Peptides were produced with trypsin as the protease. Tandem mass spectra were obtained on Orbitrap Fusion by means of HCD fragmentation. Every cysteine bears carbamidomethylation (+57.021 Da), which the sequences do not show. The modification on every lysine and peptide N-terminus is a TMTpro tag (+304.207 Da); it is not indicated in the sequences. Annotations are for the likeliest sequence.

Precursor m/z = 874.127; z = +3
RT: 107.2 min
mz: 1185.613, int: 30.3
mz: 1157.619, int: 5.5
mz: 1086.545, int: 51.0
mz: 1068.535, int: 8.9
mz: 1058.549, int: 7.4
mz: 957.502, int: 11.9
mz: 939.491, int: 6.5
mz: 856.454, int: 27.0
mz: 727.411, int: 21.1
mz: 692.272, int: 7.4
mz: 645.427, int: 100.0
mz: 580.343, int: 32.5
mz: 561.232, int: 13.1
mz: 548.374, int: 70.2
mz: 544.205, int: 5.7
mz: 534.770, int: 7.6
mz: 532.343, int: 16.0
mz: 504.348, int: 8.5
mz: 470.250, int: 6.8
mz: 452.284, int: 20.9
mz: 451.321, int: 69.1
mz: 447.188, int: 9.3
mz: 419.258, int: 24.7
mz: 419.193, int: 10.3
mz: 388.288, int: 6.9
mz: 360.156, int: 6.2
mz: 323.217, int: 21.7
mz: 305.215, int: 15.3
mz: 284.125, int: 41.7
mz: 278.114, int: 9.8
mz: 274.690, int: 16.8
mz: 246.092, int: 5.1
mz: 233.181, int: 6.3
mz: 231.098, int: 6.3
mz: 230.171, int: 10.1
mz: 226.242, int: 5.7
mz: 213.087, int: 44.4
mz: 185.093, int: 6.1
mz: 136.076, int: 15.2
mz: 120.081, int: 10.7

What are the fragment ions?
120.08 → imm F
136.08 → imm Y
185.09 → int PD-CO
213.09 → int PD
231.10 → int ET
246.09 → int NM
274.69 → y2++
278.11 → int YN
284.13 → int PDA
305.22 → intact tag
323.22 → y3++
447.19 → int PDAY
451.32 → y1
452.28 → b1
548.37 → y2
561.23 → int PDAYN
580.34 → b2
645.43 → y3
692.27 → int PDAYNM
727.41 → b3
856.45 → b4
939.49 → b5-H2O
957.50 → b5
1058.55 → a6
1068.54 → b6-H2O
1086.55 → b6
1157.62 → a7
1185.61 → b7

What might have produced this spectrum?
  FQFETEVPDAYNMVPPK, near certain

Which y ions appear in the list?
y1, y2 and y3.

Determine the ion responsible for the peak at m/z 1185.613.
At m/z 1185.613: b7, corresponding to the first 7 residues (FQFETEV), charge 1+.